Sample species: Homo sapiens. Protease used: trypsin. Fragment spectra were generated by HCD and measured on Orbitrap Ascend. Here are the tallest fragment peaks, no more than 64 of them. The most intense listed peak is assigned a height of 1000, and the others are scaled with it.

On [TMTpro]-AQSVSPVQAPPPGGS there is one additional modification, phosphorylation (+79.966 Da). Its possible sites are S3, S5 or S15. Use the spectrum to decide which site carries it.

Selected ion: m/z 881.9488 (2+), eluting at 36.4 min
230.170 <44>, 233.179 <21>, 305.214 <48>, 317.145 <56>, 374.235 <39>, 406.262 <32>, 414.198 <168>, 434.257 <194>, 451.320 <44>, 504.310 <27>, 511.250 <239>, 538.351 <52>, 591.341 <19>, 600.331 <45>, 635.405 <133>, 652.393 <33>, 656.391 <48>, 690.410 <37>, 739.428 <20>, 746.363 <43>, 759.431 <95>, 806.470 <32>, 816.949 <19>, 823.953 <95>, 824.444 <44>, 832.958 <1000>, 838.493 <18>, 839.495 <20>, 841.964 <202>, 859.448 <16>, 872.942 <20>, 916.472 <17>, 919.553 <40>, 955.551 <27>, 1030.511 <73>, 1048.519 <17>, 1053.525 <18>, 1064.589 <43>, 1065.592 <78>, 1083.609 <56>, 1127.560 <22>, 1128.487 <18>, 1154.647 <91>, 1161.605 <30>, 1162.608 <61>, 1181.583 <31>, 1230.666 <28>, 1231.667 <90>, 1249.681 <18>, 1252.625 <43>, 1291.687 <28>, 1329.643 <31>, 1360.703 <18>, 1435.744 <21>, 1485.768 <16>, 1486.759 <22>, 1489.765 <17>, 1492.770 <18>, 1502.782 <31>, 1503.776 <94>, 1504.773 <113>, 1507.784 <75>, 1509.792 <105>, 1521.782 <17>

The modification lies on S5, hence [TMTpro]-AQSVS[Phospho]PVQAPPPGGS. ion(s): b(3) at 591.341 and b(4) at 690.410 | fits: S5 | does not fit: S3. Judged by y(4) at 317.145, y(5) at 414.198 and y(6) at 511.250, the fit is to S5 and not to S15.

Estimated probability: 90%
Fragment matches:
305.214 → cleaved tag
317.145 → y(4)
414.198 → y(5)
504.310 → b(2)
511.250 → y(6)
591.341 → b(3)
690.410 → b(4)
759.431 → b(5)-H3PO4
955.551 → b(7)-H3PO4
1053.525 → b(7)
1083.609 → b(8)-H3PO4
1154.647 → b(9)-H3PO4
1181.583 → b(8)
1252.625 → b(9)